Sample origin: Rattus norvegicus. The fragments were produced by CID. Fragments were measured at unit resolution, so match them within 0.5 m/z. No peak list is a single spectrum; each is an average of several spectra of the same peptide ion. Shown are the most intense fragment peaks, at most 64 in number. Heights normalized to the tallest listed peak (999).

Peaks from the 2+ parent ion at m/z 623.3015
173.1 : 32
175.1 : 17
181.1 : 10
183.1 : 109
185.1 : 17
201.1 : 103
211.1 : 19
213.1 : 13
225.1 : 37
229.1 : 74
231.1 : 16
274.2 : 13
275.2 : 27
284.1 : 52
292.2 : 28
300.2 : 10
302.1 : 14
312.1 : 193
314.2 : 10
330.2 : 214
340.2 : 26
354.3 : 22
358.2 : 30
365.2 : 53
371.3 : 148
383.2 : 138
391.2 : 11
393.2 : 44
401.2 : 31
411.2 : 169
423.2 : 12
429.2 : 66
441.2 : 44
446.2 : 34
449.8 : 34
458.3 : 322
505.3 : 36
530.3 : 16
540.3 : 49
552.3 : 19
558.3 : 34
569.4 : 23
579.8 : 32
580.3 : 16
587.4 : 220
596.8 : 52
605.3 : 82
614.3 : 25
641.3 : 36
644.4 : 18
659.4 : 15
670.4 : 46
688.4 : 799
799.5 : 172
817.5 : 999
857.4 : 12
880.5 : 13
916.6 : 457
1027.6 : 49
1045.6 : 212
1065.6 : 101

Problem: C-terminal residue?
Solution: Arginine (R).

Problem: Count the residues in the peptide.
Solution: The peptide is 11 residues long.

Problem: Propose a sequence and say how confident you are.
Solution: EAEVETESPVR
ID confidence: 99%

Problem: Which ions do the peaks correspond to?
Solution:
  173.1 a2+
  175.1 y1+
  183.1 b2-H2O+
  201.1 b2+
  274.2 y2+
  312.1 b3-H2O+
  330.2 b3+
  354.3 y3-NH3+
  371.3 y3+
  401.2 a4+
  411.2 b4-H2O+
  429.2 b4+
  441.2 y4-NH3+
  449.8 y8-H2O++
  458.3 y4+
  540.3 b5-H2O+
  558.3 b5+
  569.4 y5-H2O+
  587.4 y5+
  614.3 prec-H2O++
  641.3 b6-H2O+
  670.4 y6-H2O+
  688.4 y6+
  799.5 y7-H2O+
  817.5 y7+
  857.4 b8-H2O+
  916.6 y8+
  1027.6 y9-H2O+
  1045.6 y9+